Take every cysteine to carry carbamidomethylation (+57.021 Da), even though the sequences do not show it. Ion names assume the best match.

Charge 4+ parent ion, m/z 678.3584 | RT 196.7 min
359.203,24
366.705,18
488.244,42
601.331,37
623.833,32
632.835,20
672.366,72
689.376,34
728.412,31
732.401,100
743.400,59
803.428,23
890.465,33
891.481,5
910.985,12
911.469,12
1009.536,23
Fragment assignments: 359.203 y3, 488.244 y4, 601.331 y5, 623.833 b12-H2O^2+, 632.835 b12^2+, 672.366 y6, 689.376 b13^2+, 743.400 y7, 803.428 b15^2+, 890.465 y8, 910.985 b17^2+, 1009.536 b9
Proposed sequence: VLARPGHFMPASLIDSQFAALESPR
Estimated probability: 90%
Calculated monoisotopic mass: 2709.4061 Da
Precursor error: -0.6 ppm
Explained intensity: 71%
Backbone bonds with an ion: 10 of 24
Observed mass: 2709.404 Da
Residues the ladder does not order: V1-M9, P10-S12, I14-D15, S16-Q17, S23-R25

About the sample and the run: Sampled organism(s): Pseudomonas putida KT2440. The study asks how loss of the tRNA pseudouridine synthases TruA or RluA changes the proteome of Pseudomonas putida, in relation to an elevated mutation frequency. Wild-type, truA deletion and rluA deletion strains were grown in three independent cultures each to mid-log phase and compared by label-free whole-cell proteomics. Cleaved with trypsin. Instrument: LTQ Orbitrap XL.